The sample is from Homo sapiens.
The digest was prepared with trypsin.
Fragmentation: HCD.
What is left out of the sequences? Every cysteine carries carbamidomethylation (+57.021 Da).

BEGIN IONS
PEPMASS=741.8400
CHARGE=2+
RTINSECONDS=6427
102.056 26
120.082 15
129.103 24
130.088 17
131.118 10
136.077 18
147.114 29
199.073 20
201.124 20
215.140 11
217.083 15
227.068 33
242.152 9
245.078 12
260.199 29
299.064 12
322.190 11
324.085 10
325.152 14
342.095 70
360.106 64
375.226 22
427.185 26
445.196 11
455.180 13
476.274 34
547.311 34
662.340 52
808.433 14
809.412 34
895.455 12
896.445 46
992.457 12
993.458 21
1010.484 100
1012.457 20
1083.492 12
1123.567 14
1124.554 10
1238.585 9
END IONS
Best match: EDDLNSFN[Deamidated]ATDLK
Posterior probability: 99%
Chemical formula: C62H95N15O27
Theoretical neutral mass: 1481.6522 Da
Intensity explained: 74%
Bond coverage: 11 of 12
Protein's organism: Homo sapiens
Neutral mass: 1481.665 Da
Stretches of unproven order: E1-D2
Ion assignments: 102.056 [a1]; 120.082 [immonium F]; 129.103 [y1-H2O]; 130.088 [y1-NH3]; 147.114 [y1]; 217.083 [a2]; 227.068 [b2-H2O]; 245.078 [b2]; 260.199 [y2]; 342.095 [b3-H2O]; 360.106 [b3]; 375.226 [y3]; 455.180 [b4-H2O]; 476.274 [y4]; 547.311 [y5]; 662.340 [y6]; 809.412 [y7]; 896.445 [y8]; 993.458 [y9-NH3]; 1010.484 [y9]; 1123.567 [y10]; 1238.585 [y11]